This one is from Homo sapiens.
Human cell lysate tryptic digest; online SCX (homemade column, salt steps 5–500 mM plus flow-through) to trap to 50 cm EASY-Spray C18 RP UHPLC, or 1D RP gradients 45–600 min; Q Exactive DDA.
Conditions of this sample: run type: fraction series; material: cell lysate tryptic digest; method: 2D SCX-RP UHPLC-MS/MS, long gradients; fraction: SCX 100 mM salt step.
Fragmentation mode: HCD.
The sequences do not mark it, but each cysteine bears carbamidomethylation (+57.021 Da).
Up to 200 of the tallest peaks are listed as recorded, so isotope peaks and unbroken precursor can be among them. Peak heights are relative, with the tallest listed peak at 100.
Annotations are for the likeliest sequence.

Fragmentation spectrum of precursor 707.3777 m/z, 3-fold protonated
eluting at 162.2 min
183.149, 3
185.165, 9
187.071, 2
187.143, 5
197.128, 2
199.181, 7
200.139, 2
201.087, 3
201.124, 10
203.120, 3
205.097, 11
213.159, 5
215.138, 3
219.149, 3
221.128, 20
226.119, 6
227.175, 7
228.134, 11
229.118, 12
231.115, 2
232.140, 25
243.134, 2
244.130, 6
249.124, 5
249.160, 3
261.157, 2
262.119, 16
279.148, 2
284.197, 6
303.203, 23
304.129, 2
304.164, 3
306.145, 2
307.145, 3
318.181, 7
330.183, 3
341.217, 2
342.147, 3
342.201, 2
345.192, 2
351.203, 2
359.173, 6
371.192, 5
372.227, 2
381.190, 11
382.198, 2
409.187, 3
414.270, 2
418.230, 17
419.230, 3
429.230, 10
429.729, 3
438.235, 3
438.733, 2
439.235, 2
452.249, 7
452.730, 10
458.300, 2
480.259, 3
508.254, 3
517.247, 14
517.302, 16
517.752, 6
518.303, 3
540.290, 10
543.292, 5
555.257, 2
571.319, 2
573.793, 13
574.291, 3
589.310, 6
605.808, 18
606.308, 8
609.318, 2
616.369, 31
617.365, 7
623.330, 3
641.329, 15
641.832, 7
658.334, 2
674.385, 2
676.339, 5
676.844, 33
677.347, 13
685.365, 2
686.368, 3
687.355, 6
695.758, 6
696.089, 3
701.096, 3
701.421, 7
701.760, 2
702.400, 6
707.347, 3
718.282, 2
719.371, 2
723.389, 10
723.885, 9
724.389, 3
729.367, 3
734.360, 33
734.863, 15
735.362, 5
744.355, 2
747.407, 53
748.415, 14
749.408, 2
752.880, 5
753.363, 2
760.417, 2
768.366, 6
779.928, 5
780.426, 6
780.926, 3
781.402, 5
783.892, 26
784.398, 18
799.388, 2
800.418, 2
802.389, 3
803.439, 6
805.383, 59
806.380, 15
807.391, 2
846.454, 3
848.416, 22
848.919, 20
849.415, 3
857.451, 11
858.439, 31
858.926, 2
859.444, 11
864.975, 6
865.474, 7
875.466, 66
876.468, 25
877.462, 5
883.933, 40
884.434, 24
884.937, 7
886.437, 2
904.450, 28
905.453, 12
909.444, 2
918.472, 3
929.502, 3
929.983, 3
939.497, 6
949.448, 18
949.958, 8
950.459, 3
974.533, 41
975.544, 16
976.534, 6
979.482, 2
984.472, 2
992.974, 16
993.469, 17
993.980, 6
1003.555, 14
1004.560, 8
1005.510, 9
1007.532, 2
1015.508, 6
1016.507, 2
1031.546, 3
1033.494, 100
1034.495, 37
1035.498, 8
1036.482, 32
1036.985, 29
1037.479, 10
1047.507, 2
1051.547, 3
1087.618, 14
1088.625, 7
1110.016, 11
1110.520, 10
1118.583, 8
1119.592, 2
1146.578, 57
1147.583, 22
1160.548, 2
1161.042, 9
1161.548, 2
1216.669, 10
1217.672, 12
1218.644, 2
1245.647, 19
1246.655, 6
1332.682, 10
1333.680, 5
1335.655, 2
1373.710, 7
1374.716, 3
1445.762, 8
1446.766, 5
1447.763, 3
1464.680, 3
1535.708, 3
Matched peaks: y(3) +GVK 303.203, y(4) +D 418.230, y(5) +V 517.302, y(6) +V 616.369, y(7) +M 747.407, y(8) +Q 875.466, y(8)^2 438.235, y(9) +V 974.533, y(10) +L 1087.618, y(11) +E 1216.669, b(5) 589.310, b(6) +S 676.339, b(7) +E 805.383, b(8) +V 904.450, b(8)^2 452.730, b(9) +E 1033.494, b(9)^2 517.247, b(10) +L 1146.578, b(10)^2 573.793, b(11) +V 1245.647, b(11)^2 623.330, b(12) +Q 1373.710, b(12)^2 687.355, b(13)^2 +M 752.880, y(8)-H2O 857.451, y(8)-NH3 858.439, y(8)-H2O^2 429.230, b(6)-H2O 658.334, b(8)-H2O 886.437, a(10) 1118.583, internal LV-CO 185.165, internal VQ-CO 200.139, internal EV-CO 201.124, internal MV-CO 203.120, internal GF 205.097, internal LV 213.159, internal EL-CO 215.138, internal VQ 228.134, internal EV 229.118, internal MV 231.115, internal EL 243.134, internal LGF 318.181, internal MVV 330.183, internal LVQ 341.217, internal VEL 342.201, internal VQM 359.173, internal VVDG 371.192, y(4) iso1 419.230, y(8)-H2O^2 iso1 429.729, y(8)^2 iso1 438.733, y(8)^2 iso2 439.235, b(9)^2 iso1 517.752, y(5) iso1 518.303, b(10)^2 iso1 574.291, y(7) iso1 748.415, b(7) iso1 806.380, y(8)-NH3 iso1 859.444, y(8) iso1 876.468, b(8) iso1 905.453, y(9) iso1 975.544, b(9) iso1 1034.495, b(9) iso2 1035.498, y(10) iso1 1088.625, a(10) iso1 1119.592, b(10) iso1 1147.583, y(11) iso1 1217.672, b(11) iso1 1246.655, b(12) iso1 1374.716
Matches:
#1 DRLGFSEVELVQMVVDGVK (almost certain)
Intensity explained: 51%; Bond coverage: 12 of 18; Species: Homo sapiens; Precursor neutral mass: 2119.111 Da; Order not shown by the fragments: D1-F5, G17-K19